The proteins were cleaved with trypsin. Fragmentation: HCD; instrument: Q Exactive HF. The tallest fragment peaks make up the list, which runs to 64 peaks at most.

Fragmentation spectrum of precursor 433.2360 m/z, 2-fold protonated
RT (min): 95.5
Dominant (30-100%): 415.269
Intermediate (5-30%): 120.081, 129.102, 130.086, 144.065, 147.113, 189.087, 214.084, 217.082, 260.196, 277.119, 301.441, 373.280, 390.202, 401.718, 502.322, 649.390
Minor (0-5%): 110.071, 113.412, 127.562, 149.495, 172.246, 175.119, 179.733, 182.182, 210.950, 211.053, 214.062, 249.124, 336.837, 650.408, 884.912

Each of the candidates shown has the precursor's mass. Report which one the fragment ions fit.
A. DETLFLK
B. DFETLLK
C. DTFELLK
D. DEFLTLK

Answer: C

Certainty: very high
Peak identities:
120.081 imm(F)
129.102 y1-H2O
130.086 y1-NH3
147.113 y1
189.087 a2
217.082 b2
260.196 y2
373.280 y3
390.202 int. FEL
502.322 y4
649.390 y5